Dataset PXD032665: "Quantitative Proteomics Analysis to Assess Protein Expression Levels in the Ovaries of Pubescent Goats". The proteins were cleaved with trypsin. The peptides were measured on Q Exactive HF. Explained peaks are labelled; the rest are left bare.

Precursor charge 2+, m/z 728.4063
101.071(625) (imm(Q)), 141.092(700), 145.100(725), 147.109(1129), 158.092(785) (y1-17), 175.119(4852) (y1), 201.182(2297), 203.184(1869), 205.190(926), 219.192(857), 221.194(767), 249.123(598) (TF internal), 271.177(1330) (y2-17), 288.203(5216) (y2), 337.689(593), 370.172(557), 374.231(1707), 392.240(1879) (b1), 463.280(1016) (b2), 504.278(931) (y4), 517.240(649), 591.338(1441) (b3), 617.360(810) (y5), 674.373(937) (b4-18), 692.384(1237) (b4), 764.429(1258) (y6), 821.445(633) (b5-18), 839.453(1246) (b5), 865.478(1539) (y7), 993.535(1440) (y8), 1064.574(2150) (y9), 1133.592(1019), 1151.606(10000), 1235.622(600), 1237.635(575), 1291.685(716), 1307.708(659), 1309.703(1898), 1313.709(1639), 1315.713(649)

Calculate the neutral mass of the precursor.
1454.798 Da, from (m/z − 1.00728) × 2.

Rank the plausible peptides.
[iTRAQ8plex]-SAQTFLSEIR (prob. 99%)

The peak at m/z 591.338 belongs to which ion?
That's b3 at m/z 591.338, in other words the first 3 residues (SAQ), charge 1+.